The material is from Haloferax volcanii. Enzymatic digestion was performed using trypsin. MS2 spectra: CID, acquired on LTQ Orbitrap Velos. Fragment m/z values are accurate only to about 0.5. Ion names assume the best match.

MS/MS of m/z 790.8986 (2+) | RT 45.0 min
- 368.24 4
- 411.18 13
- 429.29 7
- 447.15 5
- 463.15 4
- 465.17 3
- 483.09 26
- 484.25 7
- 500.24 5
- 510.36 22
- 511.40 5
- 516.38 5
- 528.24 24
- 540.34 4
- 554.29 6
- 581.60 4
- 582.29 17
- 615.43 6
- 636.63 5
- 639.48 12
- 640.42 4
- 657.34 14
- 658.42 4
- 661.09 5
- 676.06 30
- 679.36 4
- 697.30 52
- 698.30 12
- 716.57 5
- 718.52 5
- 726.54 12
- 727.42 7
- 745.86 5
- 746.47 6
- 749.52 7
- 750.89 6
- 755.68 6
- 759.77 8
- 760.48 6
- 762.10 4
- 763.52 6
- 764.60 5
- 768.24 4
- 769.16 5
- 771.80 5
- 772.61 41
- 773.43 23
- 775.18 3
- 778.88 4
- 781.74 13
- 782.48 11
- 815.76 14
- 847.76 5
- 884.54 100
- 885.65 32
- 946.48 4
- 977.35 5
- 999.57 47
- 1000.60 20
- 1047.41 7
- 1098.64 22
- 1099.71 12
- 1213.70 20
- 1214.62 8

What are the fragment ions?
368.24,b3
465.17,b4-H2O
483.09,b4
484.25,b4 M+1
516.38,y4
554.29,a5
582.29,b5
615.43,y5
676.06,y12^2
679.36,b6-H2O
697.30,b6
698.30,b6 M+1
716.57,y6
726.54,y13^2
781.74,p-H2O^2
884.54,y8
885.65,y8 M+1
999.57,y9
1000.60,y9 M+1
1047.41,b10-H2O
1098.64,y10
1099.71,y10 M+1
1213.70,y11
1214.62,y11 M+1

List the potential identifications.
(ac)-STHDVDPATVEVIR (0.99)

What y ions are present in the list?
y4, y5, y6, y8, y9, y10, y11, y12 and y13.

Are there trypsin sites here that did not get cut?
No, none.